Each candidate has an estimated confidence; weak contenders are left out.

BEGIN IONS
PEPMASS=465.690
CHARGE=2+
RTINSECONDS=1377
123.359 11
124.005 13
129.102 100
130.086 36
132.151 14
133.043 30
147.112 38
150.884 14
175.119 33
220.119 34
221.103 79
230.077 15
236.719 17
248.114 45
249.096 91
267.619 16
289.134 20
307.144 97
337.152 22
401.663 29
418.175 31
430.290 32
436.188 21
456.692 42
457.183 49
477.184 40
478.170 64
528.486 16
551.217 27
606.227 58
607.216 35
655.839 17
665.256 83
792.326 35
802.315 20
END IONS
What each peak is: 147.112 y1 | 307.144 y2 | 436.188 y3 | 551.217 y4 | 665.256 y5 | 802.315 y6 | 401.663 y6²⁺ | 129.102 y1-H2O | 130.086 y1-NH3 | 289.134 y2-H2O | 418.175 y3-H2O | 248.114 b2-H2O | 249.096 b2-NH3 | 477.184 b4-H2O | 478.170 b4-NH3 | 606.227 b5-H2O | 607.216 b5-NH3 | 456.692 precursor-H2O²⁺ | 457.183 precursor-NH3²⁺ | 230.077 internal ND | 133.043 imm(C(cam))
Sequence: QHNDEC(cam)K
Match probability: 99%
Close rivals: nothing close
Chemical formula: C35H55N13O15S; Monoisotopic mass: 929.3661 Da; Bonds covered: 6 of 6; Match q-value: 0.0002; Organism: Homo sapiens; Residues the ladder does not order: none

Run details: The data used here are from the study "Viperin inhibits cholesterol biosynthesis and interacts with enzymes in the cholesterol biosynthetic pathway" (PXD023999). The sample analysed here came from Homo sapiens. Sample details: strain: HEK293T; material: cells; genotype: 3x-FLAG empty vector; treatment: anti-FLAG pull-down; extract: anti-FLAG immunoprecipitation. The proteins were cleaved with trypsin. The fragmentation method was HCD, and the measurements were made on Orbitrap Fusion.